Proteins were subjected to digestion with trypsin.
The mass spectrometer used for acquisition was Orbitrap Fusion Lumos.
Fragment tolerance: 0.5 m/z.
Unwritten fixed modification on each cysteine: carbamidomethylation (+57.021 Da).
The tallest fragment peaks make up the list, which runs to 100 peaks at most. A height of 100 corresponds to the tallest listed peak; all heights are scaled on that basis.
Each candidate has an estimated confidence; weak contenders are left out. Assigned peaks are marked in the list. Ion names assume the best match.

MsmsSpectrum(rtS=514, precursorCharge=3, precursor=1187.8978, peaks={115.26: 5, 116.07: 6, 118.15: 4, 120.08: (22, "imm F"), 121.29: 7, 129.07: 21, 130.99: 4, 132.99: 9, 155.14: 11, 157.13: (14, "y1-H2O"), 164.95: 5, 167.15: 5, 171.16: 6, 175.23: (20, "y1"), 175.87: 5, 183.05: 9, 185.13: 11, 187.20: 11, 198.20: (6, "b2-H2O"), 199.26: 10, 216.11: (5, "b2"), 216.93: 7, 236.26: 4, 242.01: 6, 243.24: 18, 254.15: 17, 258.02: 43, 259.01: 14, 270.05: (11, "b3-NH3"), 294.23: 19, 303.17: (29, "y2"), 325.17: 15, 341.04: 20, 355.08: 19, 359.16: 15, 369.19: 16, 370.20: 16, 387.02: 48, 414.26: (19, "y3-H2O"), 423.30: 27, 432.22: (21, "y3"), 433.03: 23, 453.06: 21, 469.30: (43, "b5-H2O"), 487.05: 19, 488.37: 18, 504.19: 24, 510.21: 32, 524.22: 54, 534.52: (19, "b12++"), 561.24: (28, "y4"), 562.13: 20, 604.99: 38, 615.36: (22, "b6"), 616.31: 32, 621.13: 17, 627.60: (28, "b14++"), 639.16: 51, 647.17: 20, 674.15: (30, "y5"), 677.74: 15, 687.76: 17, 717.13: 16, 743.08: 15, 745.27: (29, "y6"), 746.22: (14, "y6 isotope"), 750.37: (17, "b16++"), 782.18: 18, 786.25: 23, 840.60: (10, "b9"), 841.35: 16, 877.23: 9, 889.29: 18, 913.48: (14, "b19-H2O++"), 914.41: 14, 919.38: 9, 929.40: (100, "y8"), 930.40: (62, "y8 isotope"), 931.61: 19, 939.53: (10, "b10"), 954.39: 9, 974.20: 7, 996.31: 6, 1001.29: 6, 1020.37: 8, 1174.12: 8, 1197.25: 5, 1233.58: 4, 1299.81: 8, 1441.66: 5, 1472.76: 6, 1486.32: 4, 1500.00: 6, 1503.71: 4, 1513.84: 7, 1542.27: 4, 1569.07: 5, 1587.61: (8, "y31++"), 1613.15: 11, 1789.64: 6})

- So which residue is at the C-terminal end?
  Arginine, i.e. R.

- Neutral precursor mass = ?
  A neutral mass of 3560.672 Da follows from (m/z − 1.00728) × 3.

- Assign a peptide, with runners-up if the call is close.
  {"KSATVKPGAVGAGEFVSPCESGDNTGEPSALEEQR": "secure, 99%"}